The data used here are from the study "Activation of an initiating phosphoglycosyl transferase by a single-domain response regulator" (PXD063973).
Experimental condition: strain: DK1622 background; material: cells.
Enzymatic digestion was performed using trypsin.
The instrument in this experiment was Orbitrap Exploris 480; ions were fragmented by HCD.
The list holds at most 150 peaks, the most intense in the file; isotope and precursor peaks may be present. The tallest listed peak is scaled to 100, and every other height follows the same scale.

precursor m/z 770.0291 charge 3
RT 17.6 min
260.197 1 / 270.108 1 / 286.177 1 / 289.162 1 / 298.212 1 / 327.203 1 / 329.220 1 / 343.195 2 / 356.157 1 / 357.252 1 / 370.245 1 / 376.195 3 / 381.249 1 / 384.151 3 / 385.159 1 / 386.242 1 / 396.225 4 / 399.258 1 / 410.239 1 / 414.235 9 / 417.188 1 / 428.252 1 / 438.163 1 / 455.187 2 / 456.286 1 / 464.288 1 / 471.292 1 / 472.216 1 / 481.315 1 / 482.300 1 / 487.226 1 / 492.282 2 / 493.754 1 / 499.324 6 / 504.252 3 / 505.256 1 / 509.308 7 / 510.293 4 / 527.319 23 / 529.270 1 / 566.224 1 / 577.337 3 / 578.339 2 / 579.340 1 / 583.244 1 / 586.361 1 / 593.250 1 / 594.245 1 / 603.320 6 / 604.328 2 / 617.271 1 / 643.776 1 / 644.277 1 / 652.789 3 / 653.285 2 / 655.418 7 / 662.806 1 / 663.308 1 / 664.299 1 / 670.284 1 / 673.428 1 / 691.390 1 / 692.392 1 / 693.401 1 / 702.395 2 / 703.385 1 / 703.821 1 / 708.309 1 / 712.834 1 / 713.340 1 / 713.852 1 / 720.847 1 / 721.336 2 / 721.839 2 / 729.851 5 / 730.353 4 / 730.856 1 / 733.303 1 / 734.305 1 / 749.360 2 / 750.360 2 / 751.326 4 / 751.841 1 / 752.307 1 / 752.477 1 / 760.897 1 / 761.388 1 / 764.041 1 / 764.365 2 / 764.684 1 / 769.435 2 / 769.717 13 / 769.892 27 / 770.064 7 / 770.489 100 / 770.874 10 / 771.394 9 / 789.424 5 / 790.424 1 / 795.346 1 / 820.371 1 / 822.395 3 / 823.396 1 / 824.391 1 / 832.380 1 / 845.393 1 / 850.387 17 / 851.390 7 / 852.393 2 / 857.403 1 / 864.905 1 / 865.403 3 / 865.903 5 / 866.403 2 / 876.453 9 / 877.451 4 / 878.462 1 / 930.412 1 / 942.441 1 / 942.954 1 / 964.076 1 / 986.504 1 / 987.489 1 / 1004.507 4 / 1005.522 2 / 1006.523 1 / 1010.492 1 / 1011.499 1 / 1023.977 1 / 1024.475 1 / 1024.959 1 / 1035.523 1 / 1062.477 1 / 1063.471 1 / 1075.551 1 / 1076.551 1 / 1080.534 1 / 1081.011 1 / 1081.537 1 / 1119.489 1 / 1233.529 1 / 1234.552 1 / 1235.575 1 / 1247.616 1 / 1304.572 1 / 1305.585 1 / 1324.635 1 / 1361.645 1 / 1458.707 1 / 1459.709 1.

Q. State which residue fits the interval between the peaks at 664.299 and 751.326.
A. The spacing of 87.027 matches serine (S), whose residue mass is 87.032.

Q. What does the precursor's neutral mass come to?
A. By the relation M = (m/z − 1.00728) × 3, M is 2307.065 Da.

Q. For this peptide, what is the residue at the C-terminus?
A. Arginine (R).

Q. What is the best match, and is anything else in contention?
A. C[Carbamidomethyl]RFEASVPDGNAQSSVVQSGGR
Confidence: 0.99

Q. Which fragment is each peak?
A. b7 850.387, y9 876.453, SVVQ internal 414.235, b7 13C 851.390, y6 603.320, y15++ 729.851, y8 789.424, y9 13C 877.451, y10 1004.507, y15++ 13C 730.353, b6 751.326, a7 822.395, b12++ 652.789, y5 504.252, y4 376.195, PDGN internal 384.151, y15-NH3++ 721.336, b7 13C2 852.393, PDGNA internal 455.187, y7 702.395, y15-NH3++ 13C 721.839, prec-NH3+++ 764.365, y6 13C 604.328, y15 1458.707, b6-H2O 733.303, b12 1304.572, a7 13C 823.396, y8 13C 790.424, y15++ 13C2 730.856, b11 1233.529, y9 13C2 878.462, b5 664.299, b9 1062.477, y15 13C 1459.709, y11 1075.551, SVV internal 286.177, y11 13C 1076.551, y3 289.162, y10-NH3 987.489, y5 13C 505.256, b12 13C 1305.585, PDG internal 270.108, y15-H2O++ 720.847, b7-H2O 832.380, b10 1119.489, y10-H2O++ 493.754, b6-H2O 13C 734.305, b8-NH3 930.412, b4 593.250, y10-H2O 986.504, b11++ 617.271, b12-H2O++ 643.776, b15-NH3++ 795.346, y11-H2O++ 529.270, b12-H2O++ 13C 644.277, y14 1361.645, y5-NH3 487.226, VVQ internal 327.203, b7-NH3++ 417.188, b13-NH3++ 708.309

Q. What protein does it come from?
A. Lipoprotein (MXAN_1426, Q1DCE0), residues 85 to 106.

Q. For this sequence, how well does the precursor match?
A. Theoretical m/z = 770.0293, thus error = -0.3 ppm.

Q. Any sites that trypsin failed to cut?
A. The peptide has 1, after R2.

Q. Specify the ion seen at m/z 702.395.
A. m/z 702.395: y7, the last 7 residues (VVQSGGR), charge 1+.